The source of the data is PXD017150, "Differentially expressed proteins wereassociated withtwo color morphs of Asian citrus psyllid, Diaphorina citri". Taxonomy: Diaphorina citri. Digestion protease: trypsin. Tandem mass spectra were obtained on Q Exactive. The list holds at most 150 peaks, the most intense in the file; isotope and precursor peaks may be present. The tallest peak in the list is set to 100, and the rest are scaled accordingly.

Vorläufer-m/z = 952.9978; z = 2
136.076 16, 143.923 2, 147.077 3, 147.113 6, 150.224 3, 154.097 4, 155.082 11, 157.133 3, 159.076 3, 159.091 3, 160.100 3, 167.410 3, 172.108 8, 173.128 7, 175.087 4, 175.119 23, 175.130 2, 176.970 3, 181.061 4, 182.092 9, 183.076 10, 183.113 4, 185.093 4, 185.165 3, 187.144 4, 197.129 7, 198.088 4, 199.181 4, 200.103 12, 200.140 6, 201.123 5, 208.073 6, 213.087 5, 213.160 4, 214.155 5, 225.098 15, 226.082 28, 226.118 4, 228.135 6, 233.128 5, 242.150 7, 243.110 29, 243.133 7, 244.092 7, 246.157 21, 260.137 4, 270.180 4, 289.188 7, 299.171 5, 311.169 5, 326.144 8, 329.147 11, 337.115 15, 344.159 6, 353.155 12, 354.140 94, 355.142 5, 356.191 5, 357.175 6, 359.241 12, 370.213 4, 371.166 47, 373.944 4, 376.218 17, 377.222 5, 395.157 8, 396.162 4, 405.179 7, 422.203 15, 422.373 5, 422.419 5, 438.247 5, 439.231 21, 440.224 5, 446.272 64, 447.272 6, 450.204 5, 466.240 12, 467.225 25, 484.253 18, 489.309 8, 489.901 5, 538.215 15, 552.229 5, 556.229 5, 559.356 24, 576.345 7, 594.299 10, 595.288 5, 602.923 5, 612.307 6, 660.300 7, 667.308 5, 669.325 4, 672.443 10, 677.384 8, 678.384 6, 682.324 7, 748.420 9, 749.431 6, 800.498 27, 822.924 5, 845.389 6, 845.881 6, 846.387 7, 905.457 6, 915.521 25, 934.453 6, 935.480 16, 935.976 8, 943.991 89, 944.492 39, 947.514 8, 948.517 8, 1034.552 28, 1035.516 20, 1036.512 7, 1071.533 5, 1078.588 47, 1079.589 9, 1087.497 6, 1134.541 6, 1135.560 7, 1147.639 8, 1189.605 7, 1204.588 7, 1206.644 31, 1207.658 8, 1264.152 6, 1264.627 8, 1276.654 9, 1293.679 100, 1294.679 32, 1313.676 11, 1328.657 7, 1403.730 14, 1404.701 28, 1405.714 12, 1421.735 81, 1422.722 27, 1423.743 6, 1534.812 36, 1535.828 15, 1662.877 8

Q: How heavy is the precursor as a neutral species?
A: Neutral mass = 2 × (m/z − 1.00728) = 1903.981 Da.

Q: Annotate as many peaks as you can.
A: y1 +R 175.119, y2 +A 246.157, y3 +L 359.241, y4 +S 446.272, y5 +I 559.356, y6 +L 672.443, y7 +Q 800.498, y8 +D 915.521, y9 +Y 1078.588, y10 +Q 1206.644, y11 +S 1293.679, y12 +Q 1421.735, y13 +I 1534.812, y14 +Q 1662.877, b2 +QN 243.110, b3 +Q 371.166, b4 +I 484.253, b5 +Q 612.307, y10-NH3 1189.605, y11-NH3 1276.654, y12-H2O 1403.730, y12-NH3 1404.701, b2-H2O 225.098, b2-NH3 226.082, b3-H2O 353.155, b3-NH3 354.140, b4-H2O 466.240, b4-NH3 467.225, b5-H2O 594.299, b5-NH3 595.288, b6-NH3 682.324, p-H2O 2+ 943.991, internal IS-CO 173.128, internal IS-H2O 183.113, internal IS 201.123, internal QI-CO 214.155, internal QI 242.150, internal DQ 244.092, internal QSQ-H2O 326.144, internal QSQ 344.159, internal NQI 356.191, internal DQL 357.175, Y immonium 136.076, b3-NH3 M+1 355.142, y4 M+1 447.272, p-H2O 2+ M+1 944.492, y9 M+1 1079.589, y11 M+1 1294.679, y12-NH3 M+1 1405.714, y13 M+1 1535.828

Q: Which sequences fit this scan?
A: QNQIQSQYDQLISLAR
Assignment confidence: firm
Next best: none

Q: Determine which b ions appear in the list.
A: b2, b3, b4 and b5.

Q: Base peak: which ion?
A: Peak at m/z 1293.679, assigned y11: the last 11 residues (SQYDQLISLAR), charge 1+.

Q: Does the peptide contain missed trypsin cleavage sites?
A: Count: 0.